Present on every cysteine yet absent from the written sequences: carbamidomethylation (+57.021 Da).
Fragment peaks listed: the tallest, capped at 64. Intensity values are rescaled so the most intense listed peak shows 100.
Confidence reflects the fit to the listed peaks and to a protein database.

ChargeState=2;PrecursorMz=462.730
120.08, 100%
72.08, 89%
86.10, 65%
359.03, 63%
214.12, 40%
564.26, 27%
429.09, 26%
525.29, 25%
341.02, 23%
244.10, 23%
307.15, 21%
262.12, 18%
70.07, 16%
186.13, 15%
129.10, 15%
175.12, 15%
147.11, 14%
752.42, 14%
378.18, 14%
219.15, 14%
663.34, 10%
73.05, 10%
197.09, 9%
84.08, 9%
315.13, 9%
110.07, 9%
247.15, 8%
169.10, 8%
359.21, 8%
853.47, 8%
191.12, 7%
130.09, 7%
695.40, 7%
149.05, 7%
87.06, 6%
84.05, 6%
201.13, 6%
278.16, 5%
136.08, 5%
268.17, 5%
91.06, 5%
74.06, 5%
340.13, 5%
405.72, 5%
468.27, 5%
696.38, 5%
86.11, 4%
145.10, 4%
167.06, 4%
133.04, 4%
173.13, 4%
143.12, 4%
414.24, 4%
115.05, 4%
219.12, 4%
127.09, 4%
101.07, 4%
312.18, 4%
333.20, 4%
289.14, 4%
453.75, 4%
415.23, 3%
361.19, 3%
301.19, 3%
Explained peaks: {"120.08": "imm. F", "72.08": "imm. V", "564.26": "y4", "307.15": "y2", "262.12": "b3", "129.10": "y1-H2O", "147.11": "y1", "378.18": "y3", "663.34": "y5", "84.08": "imm. K-NH3", "130.09": "y1-NH3", "87.06": "a2", "133.04": "imm. C(cam)", "115.05": "b2", "289.14": "y2-H2O", "361.19": "b4"}
Match: GGFVWACK (confident, 99%)
Matched intensity: 39%
Backbone bonds with an ion: 6 of 7
Protein: Isocitrate dehydrogenase [NADP], mitochondrial (IDH2, P48735)
Species: Homo sapiens
Measured neutral mass: 923.445 Da
Specificity: one end was not made by the enzyme
Order not fixed by the main ion series: none

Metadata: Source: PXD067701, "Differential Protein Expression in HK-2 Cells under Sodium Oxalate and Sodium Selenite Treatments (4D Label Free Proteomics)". The material is from Homo sapiens. Urea lysis, FASP trypsin digestion; nanoLC (EASY nLC 1200, 30 cm C18, 150 min gradient) on Q Exactive HF-X, data-dependent acquisition, HCD top 60. Sample conditions: strain: HK-2; material: cells; treatment: sodium oxalate. The digesting enzyme was trypsin. The spectra were recorded with HCD fragmentation.